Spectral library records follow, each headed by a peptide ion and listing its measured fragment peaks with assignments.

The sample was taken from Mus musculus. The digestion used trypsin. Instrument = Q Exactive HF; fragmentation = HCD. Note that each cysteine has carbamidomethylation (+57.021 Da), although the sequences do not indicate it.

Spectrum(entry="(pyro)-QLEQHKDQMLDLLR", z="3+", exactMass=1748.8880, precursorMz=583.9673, mass=[120.081, 129.066, 129.102, 130.065, 130.086, 136.075, 141.065, 143.118, 147.112, 158.092, 159.090, 169.133, 171.112, 175.118, 185.091, 185.164, 197.128, 199.180, 200.140, 201.123, 213.158, 221.972, 225.122, 225.159, 226.118, 227.175, 229.117, 233.131, 235.107, 244.092, 244.130, 244.164, 262.140, 270.148, 270.180, 288.202, 323.097, 338.180, 340.122, 375.221, 383.264, 401.286, 431.706, 491.242, 514.740, 516.313, 522.294, 523.259, 575.250, 604.323, 609.320, 620.274, 629.395, 634.838, 666.347, 680.356, 760.433, 790.409, 832.379, 862.406, 871.479, 888.485, 938.448, 1003.529], intensity=[83, 18, 70, 9, 34, 47, 8, 9, 58, 9, 9, 26, 23, 85, 8, 27, 68, 50, 7, 7, 10, 17, 10, 7, 9, 30, 10, 22, 9, 9, 9, 36, 43, 9, 100, 27, 20, 54, 25, 25, 50, 60, 8, 35, 24, 90, 8, 8, 8, 7, 23, 9, 80, 9, 8, 22, 34, 9, 35, 10, 10, 8, 10, 21], assignment=["", "", "", "", "", "", "", "", "", "y1-NH3", "", "", "", "y1", "", "", "a2", "", "", "", "", "", "b2", "", "", "", "", "", "", "", "", "", "", "", "", "y2", "", "", "", "", "", "y3", "b7++", "", "", "y4", "", "internal-EQHK", "", "", "", "", "y5", "y10++", "", "", "y6", "", "", "b7", "y7-NH3", "y7", "", "y8"])
How sure: secure, 99%

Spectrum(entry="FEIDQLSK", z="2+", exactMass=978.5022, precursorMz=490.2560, mass=[120.081, 129.066, 129.102, 130.086, 133.061, 136.075, 141.101, 143.118, 146.063, 147.112, 158.092, 167.081, 173.129, 174.058, 175.118, 183.113, 186.091, 187.143, 197.128, 201.123, 214.154, 215.138, 216.134, 225.123, 229.117, 231.113, 232.139, 234.144, 235.144, 240.134, 243.133, 244.092, 244.166, 249.122, 258.145, 263.139, 271.177, 272.171, 277.118, 288.202, 302.116, 329.182, 340.149, 347.170, 347.226, 357.175, 395.670, 444.209, 457.277, 458.262, 468.211, 470.262, 475.285, 478.209, 486.221, 549.245, 590.313, 680.289, 703.396, 718.371, 766.373, 814.428, 832.438, 881.434], intensity=[100, 2, 14, 7, 2, 26, 1, 2, 2, 11, 2, 2, 2, 3, 11, 2, 9, 4, 4, 6, 2, 4, 3, 2, 4, 2, 9, 11, 6, 1, 2, 12, 2, 30, 2, 2, 1, 2, 13, 14, 3, 2, 2, 4, 7, 16, 1, 2, 2, 5, 2, 1, 4, 2, 2, 3, 10, 2, 16, 8, 2, 2, 5, 3], assignment=["Imm-F", "", "y1-H2O", "y1-NH3", "", "", "", "", "", "y1", "", "", "internal-LS-CO", "", "", "internal-LS-H2O", "", "", "", "internal-LS", "", "internal-EI-CO", "y2-H2O", "internal-EI-H2O", "internal-ID", "", "", "y2", "", "", "internal-EI", "internal-DQ", "", "a2", "", "", "", "", "b2", "", "", "internal-QLS", "", "", "y3", "internal-IDQ", "", "internal-DQLS", "y4-H2O", "y4-NH3", "", "internal-IDQL", "y4", "", "internal-EIDQ", "", "y5", "", "y6", "", "", "y7-H2O", "y7", ""])
How sure: secure, 99%

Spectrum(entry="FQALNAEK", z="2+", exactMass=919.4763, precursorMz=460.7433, mass=[120.081, 129.066, 129.102, 130.086, 131.049, 131.118, 136.076, 143.118, 147.112, 157.096, 157.133, 158.091, 159.113, 165.102, 171.112, 173.128, 175.119, 185.128, 185.165, 186.088, 187.144, 196.144, 197.128, 199.107, 201.123, 212.103, 213.159, 214.154, 215.138, 225.123, 228.134, 230.113, 240.134, 242.080, 242.149, 243.134, 258.144, 259.107, 260.196, 262.151, 271.176, 276.128, 276.159, 288.202, 299.171, 311.170, 315.129, 347.193, 370.207, 378.205, 410.203, 444.206, 478.222, 481.239, 574.320, 610.278, 645.354, 678.335, 706.320, 707.331, 725.298, 756.385, 773.415, 820.413], intensity=[100, 2, 22, 11, 3, 3, 4, 3, 18, 2, 3, 5, 3, 26, 2, 4, 13, 3, 8, 6, 6, 4, 6, 2, 4, 3, 3, 2, 8, 2, 4, 3, 9, 5, 6, 3, 13, 6, 6, 8, 2, 7, 3, 9, 9, 2, 3, 6, 4, 4, 2, 3, 4, 4, 5, 2, 19, 5, 3, 5, 4, 10, 3, 3], assignment=["Imm-F", "", "y1-H2O", "y1-NH3", "", "", "", "", "y1", "", "internal-AL-CO", "internal-NA-CO", "", "", "", "", "", "internal-AL", "", "internal-NA", "", "", "", "", "", "", "", "", "", "", "internal-LN", "", "", "", "", "", "y2-H2O", "b2-NH3", "", "", "", "", "y2", "", "internal-ALN", "", "internal-NAE", "y3", "internal-ALNA", "y7-H2O++", "", "y4-NH3", "", "", "y5", "", "y6", "", "", "", "", "y7-NH3", "y7", ""])
How sure: secure, 99%

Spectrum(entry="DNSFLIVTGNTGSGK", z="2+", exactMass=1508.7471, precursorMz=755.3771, mass=[120.081, 129.102, 130.086, 133.042, 136.075, 147.112, 175.118, 185.055, 200.139, 204.133, 207.112, 212.066, 228.134, 230.078, 233.163, 261.156, 275.079, 276.064, 281.086, 282.071, 291.166, 299.098, 304.974, 317.108, 333.213, 343.161, 348.189, 372.094, 373.082, 390.107, 390.233, 401.144, 418.169, 419.155, 436.183, 445.206, 446.161, 447.154, 449.234, 458.170, 464.174, 475.193, 488.245, 503.191, 532.240, 560.234, 563.280, 575.276, 577.258, 588.332, 605.241, 620.299, 645.355, 688.358, 721.346, 746.402, 775.411, 802.399, 820.412, 859.490, 933.498, 1006.547, 1046.583, 1077.525], intensity=[34, 30, 16, 25, 13, 17, 15, 16, 14, 6, 6, 13, 11, 48, 12, 12, 13, 62, 6, 6, 13, 80, 17, 34, 5, 13, 30, 7, 5, 100, 14, 7, 7, 16, 6, 7, 25, 6, 20, 14, 13, 23, 7, 16, 6, 12, 5, 18, 18, 19, 6, 43, 45, 7, 59, 57, 11, 7, 68, 37, 53, 64, 31, 6], assignment=["Imm-F", "y1-H2O", "y1-NH3", "", "", "y1", "", "", "", "y2", "", "b2-H2O", "", "b2", "", "", "", "", "", "", "y3", "b3-H2O", "", "b3", "", "", "y4", "", "", "", "", "", "", "", "a4", "", "b4-H2O", "b4-NH3", "y5", "", "b4", "", "", "", "", "b5-NH3", "y6", "", "b5", "", "", "y7", "", "", "y8", "", "", "y9-H2O", "y9", "", "y10", "", "y11", ""])
How sure: secure, 99%

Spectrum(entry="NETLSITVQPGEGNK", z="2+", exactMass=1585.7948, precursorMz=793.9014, mass=[120.081, 129.102, 130.086, 136.076, 147.113, 173.128, 175.119, 187.071, 187.144, 199.072, 201.123, 209.055, 215.139, 216.097, 225.098, 226.082, 227.066, 234.145, 244.092, 253.092, 261.156, 283.140, 284.161, 302.169, 310.103, 318.178, 324.128, 327.129, 328.120, 331.196, 345.140, 393.146, 412.168, 440.155, 440.214, 447.219, 455.188, 456.178, 473.200, 492.206, 504.244, 509.235, 527.246, 545.255, 553.244, 583.280, 584.263, 601.293, 622.316, 711.346, 712.326, 729.348, 776.381, 828.414, 929.465, 1042.553, 1062.500, 1063.507, 1099.571, 1129.586, 1242.650, 1262.615, 1263.618, 1334.654], intensity=[5, 16, 7, 5, 9, 7, 15, 2, 9, 6, 6, 2, 10, 14, 2, 15, 6, 4, 43, 18, 4, 2, 8, 7, 2, 8, 9, 43, 5, 7, 21, 2, 4, 10, 10, 3, 6, 2, 5, 2, 5, 7, 8, 5, 2, 9, 10, 100, 2, 9, 25, 8, 2, 8, 24, 11, 4, 4, 4, 16, 5, 2, 7, 7], assignment=["", "y1-H2O", "y1-NH3", "", "y1", "internal-LS-CO", "", "internal-GE", "internal-TL-CO", "", "internal-LS", "", "internal-TL", "a2", "", "b2-H2O", "b2-NH3", "", "b2", "", "y2", "internal-QPG", "internal-TLS-H2O", "internal-TLS", "", "y3", "", "b3-H2O", "b3-NH3", "", "b3", "", "", "", "b4-H2O", "y4", "internal-PGEGN", "", "", "", "y5", "", "b5-H2O", "b5", "", "y6-H2O", "y6-NH3", "y6", "", "y7-H2O", "y7-NH3", "y7", "", "y8", "y9", "y10", "", "", "", "y11", "y12", "", "", ""])
How sure: secure, 99%